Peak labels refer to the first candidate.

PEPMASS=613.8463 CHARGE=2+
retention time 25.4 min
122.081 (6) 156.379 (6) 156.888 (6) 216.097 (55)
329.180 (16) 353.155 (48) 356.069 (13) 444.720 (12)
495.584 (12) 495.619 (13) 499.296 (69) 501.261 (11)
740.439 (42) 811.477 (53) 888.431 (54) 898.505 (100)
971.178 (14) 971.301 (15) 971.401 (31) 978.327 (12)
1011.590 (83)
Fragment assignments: 216.097 (b2) | 329.180 (b3) | 499.296 (y4) | 740.439 (y6) | 811.477 (y7) | 898.505 (y8) | 1011.590 (y9)
Putative peptide: SQLSAQLPNLR, 0.99
Mods: none
Monoisotopic mass: 1225.6779 Da
Precursor error: +0.1 ppm
Share of listed intensity explained: 62%
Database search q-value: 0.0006
Protein: Signal recognition particle subunit SRP68 (SS50377_10433, V6M722)
Organism: Spironucleus salmonicida
Precursor neutral mass: 1225.678 Da

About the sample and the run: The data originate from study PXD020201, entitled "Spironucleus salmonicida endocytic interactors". Origin (species): Spironucleus salmonicida. Recorded for this sample: extract: native anti-HA co-immunoprecipitation eluate. Protease for the digest: trypsin. The peptides were measured on Orbitrap Fusion Lumos.